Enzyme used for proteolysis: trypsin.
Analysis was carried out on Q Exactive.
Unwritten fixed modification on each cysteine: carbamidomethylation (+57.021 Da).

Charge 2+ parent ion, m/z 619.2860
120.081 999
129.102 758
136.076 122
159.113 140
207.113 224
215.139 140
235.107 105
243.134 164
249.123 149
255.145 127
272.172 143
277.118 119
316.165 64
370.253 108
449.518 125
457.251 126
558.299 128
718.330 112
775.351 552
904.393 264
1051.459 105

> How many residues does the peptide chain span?
The peptide is 11 residues long.

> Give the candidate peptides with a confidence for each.
VSFEGCTGQPR
Confidence: 0.99
Lower-ranked matches: none

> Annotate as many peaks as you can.
120.081 is imm F | 159.113 is a_2 | 207.113 is internal SF-CO | 235.107 is internal SF | 249.123 is internal FE-CO | 255.145 is y_2-NH3 | 272.172 is y_2 | 277.118 is internal FE | 316.165 is b_3-H2O | 457.251 is y_4 | 558.299 is y_5 | 718.330 is y_6 | 775.351 is y_7 | 904.393 is y_8 | 1051.459 is y_9

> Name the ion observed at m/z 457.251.
For m/z 457.251, the assignment is y_4: the last 4 residues (GQPR), charge 1+.

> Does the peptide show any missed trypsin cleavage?
Count: 0.